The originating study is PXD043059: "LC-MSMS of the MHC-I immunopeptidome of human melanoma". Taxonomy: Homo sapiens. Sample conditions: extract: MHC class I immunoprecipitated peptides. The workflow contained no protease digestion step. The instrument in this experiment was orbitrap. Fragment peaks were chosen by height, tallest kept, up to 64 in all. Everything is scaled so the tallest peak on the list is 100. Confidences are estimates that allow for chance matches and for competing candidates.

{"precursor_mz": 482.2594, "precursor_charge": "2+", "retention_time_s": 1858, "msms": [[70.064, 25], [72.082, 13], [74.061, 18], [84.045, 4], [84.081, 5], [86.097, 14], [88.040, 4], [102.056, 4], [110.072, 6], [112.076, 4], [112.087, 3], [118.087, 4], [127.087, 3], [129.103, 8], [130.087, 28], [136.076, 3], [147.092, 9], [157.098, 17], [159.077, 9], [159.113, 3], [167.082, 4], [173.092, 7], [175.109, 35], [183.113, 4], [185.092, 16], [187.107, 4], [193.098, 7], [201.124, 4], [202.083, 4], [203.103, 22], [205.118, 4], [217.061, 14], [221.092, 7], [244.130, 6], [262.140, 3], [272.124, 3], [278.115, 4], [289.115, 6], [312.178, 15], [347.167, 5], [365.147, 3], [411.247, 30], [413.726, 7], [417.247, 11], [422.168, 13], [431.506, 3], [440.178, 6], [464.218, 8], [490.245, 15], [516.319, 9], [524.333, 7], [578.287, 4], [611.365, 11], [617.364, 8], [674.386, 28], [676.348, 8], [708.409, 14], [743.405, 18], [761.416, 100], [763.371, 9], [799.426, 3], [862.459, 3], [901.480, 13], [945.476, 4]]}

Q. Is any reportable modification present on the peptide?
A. No, nothing to report.

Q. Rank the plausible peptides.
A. TTSGTVLER
Match confidence: 0.99
Lower-ranked matches: nothing close

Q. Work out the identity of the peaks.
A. immonium V at 72.082, a(1) at 74.061, immonium E-H2O at 84.045, immonium L/I at 86.097, immonium E at 102.056, immonium R-NH3 at 112.087, internal GT at 159.077, a(2) at 175.109, internal TV-H2O at 183.113, b(2)-H2O at 185.092, internal TV at 201.124, b(2) at 203.103, a(3) at 262.140, b(3)-H2O at 272.124, y(3) at 417.247, y(4) at 516.319, y(5) at 617.364, y(6) at 674.386, y(7)-H2O at 743.405, y(7) at 761.416, y(8) at 862.459

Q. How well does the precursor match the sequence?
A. Calculated m/z: 482.2589; error: +1.0 ppm.

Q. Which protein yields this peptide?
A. E3 ubiquitin-protein ligase UBR4 (UBR4, Q5T4S7), residues 2469 to 2477.

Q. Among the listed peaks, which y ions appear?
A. y3, y4, y5, y6, y7 and y8.

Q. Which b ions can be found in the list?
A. b2.